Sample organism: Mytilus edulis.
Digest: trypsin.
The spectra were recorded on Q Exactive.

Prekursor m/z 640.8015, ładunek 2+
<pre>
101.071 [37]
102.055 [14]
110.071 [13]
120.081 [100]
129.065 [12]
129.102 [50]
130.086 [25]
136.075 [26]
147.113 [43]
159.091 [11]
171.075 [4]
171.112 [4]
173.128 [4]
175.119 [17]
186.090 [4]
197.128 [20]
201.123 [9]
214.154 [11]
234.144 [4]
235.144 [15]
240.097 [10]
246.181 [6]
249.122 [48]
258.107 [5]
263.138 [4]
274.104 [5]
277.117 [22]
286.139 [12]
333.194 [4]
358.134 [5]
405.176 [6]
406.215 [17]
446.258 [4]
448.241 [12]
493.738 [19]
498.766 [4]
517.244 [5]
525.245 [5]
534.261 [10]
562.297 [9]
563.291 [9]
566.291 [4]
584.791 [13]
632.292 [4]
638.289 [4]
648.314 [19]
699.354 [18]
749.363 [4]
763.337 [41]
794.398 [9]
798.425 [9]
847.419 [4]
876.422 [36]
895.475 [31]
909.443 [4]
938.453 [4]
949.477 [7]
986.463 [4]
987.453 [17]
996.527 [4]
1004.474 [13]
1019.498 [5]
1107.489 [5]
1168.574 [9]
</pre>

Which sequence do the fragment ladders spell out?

Neutral mass 1279.588 Da (precursor m/z 640.8015, 2+).

y ladder, read from the C-terminal end, beginning with water plus a proton (19.018):
y1 147.113: +128.095 = K
y2 246.181: +99.068 = V
y3 406.215: +160.034 = C(+57.02)
y5 648.314: +242.099 = maybe N + Q; order not shown
y6 763.337: +115.023 = D
y7 876.422: +113.085 = L/I
y8 1004.474: +128.052 = Q
From the last y ion up to MH+: 276.12 = maybe E + F; order not shown

Starting from a proton (1.007), the b series reads from the N-terminus:
b2 277.117: +276.110 = maybe E + F; order not shown
b3 405.176: +128.059 = Q

Together the steps give (276.110 Da)QLD(242.099 Da)C[+57.0215]VK, with each open stretch written as its mass. Mass does not tell L from I, so L stands for either.

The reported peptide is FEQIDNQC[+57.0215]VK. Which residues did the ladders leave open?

276.110 = FE (calculated 276.111)
242.099 = NQ (calculated 242.102)
The whole peptide comes to 1279.587 Da, against 1279.588 measured.

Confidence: confident, 99%
Peak identities: Q immonium at 101.071, E immonium at 102.055, F immonium at 120.081, y1-H2O at 129.102, y1-NH3 at 130.086, y1 at 147.113, internal-EQ-H2O at 240.097, y2 at 246.181, a2 at 249.122, internal-EQ at 258.107, b2 at 277.117, internal-DNQ at 358.134, b3 at 405.176, y3 at 406.215, y8-H2O++ at 493.738, y4-NH3 at 517.244, p-NH3++ at 632.292, y5 at 648.314, y6 at 763.337, y7 at 876.422, y8-H2O at 986.463, y8-NH3 at 987.453, y8 at 1004.474
Likely co-fragmented peptide: IGDTPVHSAAWK [z=2] - b2 at 171.112, b3 at 286.139, y2 at 333.194, y5 at 562.297, y6 at 699.354, y7 at 798.425, y8 at 895.475, b10 at 949.477, y9 at 996.527, y11 at 1168.574